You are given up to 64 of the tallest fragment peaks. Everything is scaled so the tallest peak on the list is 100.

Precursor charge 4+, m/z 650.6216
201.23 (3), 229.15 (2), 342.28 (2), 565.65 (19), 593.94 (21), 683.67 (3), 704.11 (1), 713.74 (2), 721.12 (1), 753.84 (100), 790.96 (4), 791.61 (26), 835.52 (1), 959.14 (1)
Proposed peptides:
#1 DILPIMPLGSAKQLSSLPELLHRA, tentative
Measured neutral mass: 2598.457 Da
Peak assignments: 835.52 y7, 753.84 y21^3+, 791.61 y22^3+ +L, 342.28 b3 +DIL, 201.23 a2

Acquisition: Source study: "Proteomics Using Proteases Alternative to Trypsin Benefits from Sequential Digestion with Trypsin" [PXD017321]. The sample was taken from Schizosaccharomyces pombe OY26. Recorded for this sample: strain: oy26; material: whole cell lysate; extract: in-gel digest with AspN. Digested with Asp-N. Data were collected with CID fragmentation on LTQ Orbitrap Elite. Expect fragment mass errors of up to 0.5 m/z.